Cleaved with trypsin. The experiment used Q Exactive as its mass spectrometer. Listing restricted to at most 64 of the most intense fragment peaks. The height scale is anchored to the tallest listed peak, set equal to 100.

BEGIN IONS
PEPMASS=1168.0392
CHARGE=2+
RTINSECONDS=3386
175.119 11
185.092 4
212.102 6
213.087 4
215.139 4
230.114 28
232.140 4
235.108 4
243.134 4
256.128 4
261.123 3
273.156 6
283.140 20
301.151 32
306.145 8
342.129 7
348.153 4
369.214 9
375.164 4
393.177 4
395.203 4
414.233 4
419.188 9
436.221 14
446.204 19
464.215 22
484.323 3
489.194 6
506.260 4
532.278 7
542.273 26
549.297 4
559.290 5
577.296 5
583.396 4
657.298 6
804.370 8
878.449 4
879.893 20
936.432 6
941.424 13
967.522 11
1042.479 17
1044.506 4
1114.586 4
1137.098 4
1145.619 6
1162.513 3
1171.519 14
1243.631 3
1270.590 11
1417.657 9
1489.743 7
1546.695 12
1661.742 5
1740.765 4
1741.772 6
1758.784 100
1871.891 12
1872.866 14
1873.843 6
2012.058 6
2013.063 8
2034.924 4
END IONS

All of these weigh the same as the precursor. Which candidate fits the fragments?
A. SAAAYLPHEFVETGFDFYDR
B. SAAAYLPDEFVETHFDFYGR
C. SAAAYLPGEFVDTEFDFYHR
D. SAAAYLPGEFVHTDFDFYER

B; SAAAYLPDEFVETHFDFYGR.

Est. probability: 0.99
Peak assignments:
y1	175.119
int(PD-28)	185.092
b3-18	212.102
int(PD)	213.087
b3	230.114
y2	232.140
int(AY)	235.108
a4	273.156
b4-18	283.140
b4	301.151
int(AAY)	306.145
int(PDE)	342.129
y3	395.203
a5	436.221
b5-18	446.204
b5	464.215
y4	542.273
b6-18	559.290
b6	577.296
y5	657.298
y6	804.370
y14^2	879.893
y15^2	936.432
y7	941.424
y8	1042.479
y9	1171.519
y10	1270.590
y11	1417.657
y12	1546.695
y13	1661.742
y14-18	1740.765
y14-17	1741.772
y14	1758.784
y15	1871.891
y16	2034.924